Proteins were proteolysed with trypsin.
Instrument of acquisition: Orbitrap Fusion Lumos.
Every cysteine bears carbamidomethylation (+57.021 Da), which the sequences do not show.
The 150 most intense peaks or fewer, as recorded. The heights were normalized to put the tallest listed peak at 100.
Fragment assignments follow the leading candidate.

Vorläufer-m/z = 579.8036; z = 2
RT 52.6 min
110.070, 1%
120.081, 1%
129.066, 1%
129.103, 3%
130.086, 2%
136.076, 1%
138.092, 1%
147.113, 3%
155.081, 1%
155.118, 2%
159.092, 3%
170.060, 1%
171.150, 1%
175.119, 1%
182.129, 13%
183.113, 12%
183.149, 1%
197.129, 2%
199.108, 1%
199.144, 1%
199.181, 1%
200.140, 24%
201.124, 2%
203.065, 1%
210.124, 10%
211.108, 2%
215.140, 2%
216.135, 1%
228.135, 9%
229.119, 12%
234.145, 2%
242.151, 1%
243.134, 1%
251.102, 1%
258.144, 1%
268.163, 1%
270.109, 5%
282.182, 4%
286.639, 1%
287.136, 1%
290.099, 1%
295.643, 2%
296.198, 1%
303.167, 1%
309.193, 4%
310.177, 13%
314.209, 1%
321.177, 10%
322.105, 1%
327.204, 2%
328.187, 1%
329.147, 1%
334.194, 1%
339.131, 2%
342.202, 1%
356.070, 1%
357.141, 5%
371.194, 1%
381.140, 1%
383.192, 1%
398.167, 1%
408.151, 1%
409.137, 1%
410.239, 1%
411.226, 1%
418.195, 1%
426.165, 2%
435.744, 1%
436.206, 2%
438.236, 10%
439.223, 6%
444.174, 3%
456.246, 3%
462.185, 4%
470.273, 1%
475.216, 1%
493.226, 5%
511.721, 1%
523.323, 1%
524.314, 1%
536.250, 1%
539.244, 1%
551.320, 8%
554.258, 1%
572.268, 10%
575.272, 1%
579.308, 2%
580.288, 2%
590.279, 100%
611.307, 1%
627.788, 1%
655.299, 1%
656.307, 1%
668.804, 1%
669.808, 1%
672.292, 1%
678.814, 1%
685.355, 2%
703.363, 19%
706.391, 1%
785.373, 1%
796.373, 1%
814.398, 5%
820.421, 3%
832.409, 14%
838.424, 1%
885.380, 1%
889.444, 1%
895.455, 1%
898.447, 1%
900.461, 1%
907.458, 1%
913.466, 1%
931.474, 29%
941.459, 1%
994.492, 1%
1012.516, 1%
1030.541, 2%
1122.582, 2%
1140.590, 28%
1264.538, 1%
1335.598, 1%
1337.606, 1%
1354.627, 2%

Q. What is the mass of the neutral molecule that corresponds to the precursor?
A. Mass (neutral) 1157.593 Da, computed as (m/z − 1.00728) × 2.

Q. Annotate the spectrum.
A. 590.279 is y6 | 931.474 is y9 | 200.140 is a2 | 703.363 is y7 | 832.409 is y8 | 310.177 is b3-NH3 | 229.119 is int. VE | 210.124 is b2-H2O | 572.268 is y6-H2O | 321.177 is y3 | 438.236 is b4-H2O | 228.135 is b2 | 551.320 is b5-H2O | 439.223 is b4-NH3 | 814.398 is y8-H2O | 493.226 is y5 | 270.109 is int. PGD | 357.141 is int. PGDS | 309.193 is b3-H2O | 147.113 is y1 | 444.174 is int. PGDSS | 456.246 is b4 | 129.103 is y1-H2O | 820.421 is b8-H2O | 295.643 is y6 2+ | 234.145 is y2 | 1030.541 is y10 | 436.206 is y4 | 211.108 is b2-NH3 | 215.140 is int. EI-CO | 327.204 is b3 | 201.124 is int. VE-CO | 685.355 is y7-H2O | 130.086 is y1-NH3 | 907.458 is b9-H2O | 913.466 is y9-H2O | 342.202 is int. VEI | 171.150 is int. VV-CO | 994.492 is b10-H2O | 243.134 is int. EI | 303.167 is y3-H2O | 475.216 is y5-H2O | 199.144 is int. VV | 216.135 is y2-H2O | 328.187 is int. VVE | 155.081 is int. PG | 383.192 is int. IPGD | 838.424 is b8 | 418.195 is y4-H2O | 203.065 is int. DS | 290.099 is int. DSS | 286.639 is y6-H2O 2+

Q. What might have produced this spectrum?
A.
#1 QVVEIPGDSSK (99%)

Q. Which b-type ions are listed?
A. b2, b3, b4 and b8.

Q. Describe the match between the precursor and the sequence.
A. theoretical_mz=579.8037; error=-0.1 ppm.

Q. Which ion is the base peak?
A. m/z 590.279 is labelled y6, which refers to the last 6 residues (PGDSSK), charge 1+.